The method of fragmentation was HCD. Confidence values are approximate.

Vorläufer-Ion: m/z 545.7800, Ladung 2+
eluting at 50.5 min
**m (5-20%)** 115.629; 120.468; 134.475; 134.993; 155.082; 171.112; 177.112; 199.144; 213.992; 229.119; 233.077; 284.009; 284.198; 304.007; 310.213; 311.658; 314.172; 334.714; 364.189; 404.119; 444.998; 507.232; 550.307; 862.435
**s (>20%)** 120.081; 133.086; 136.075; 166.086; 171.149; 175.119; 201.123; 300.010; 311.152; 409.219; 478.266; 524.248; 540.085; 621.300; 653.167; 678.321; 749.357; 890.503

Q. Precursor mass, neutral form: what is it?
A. The expression (m/z − 1.00728) × 2 evaluates to 1089.545 Da.

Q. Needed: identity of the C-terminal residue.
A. Arginine, symbol R.

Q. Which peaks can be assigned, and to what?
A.
175.12,y1 +R
409.22,y3 +AY
524.25,y4 +D
621.30,y5 +P
311.15,y5²⁺
678.32,y6 +G
749.36,y7 +A
862.44,y8 +L
229.12,b2 +DI
201.12,a2
155.08,int(GP)
136.08,immonium Y

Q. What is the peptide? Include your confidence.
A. DILAGPDAYR - secure